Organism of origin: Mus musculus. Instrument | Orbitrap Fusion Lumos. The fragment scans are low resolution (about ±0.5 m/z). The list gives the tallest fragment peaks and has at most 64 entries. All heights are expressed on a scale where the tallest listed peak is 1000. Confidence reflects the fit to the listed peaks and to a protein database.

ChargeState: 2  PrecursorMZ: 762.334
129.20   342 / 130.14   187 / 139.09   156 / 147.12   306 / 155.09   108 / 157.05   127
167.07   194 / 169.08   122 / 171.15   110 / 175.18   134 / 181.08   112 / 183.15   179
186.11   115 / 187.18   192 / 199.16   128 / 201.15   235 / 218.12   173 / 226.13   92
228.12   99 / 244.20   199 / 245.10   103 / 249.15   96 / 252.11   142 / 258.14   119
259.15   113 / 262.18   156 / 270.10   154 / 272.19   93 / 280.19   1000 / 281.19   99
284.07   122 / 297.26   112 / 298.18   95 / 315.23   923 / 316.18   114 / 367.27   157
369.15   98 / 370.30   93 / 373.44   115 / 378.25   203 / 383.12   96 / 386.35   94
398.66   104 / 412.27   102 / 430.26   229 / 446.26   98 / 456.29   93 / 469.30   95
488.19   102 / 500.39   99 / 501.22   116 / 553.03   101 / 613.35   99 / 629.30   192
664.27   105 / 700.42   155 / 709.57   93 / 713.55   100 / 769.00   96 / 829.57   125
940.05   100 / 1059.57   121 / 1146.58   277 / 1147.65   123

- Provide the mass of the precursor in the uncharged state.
  A neutral mass of 1522.653 Da follows from (m/z − 1.00728) × 2.

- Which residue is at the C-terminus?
  It is lysine (K).

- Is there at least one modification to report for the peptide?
  Modified: yes (phosphorylation on S1).

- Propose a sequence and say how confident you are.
    S(ph)PLSTEEAGAADPAK: firm

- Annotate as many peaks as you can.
  129.20	y1-H2O
147.12	y1
167.07	b2-H3PO4
201.15	y2-NH3
218.12	y2
280.19	b3-H3PO4
297.26	y3-H2O
315.23	y3
367.27	b4-H3PO4
378.25	b3
412.27	y4-H2O
430.26	y4
501.22	y5
629.30	y7
700.42	y8
713.55	parent-H3PO4^2+
829.57	y9
1059.57	y11
1146.58	y12
1147.65	y12 M+1

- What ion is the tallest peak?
  m/z 280.19 is due to b3-H3PO4, that is, the first 3 residues (SPL), charge 1+ after loss of phosphoric acid.

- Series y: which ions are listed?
  y1, y2, y3, y4, y5, y7, y8, y9, y11 and y12.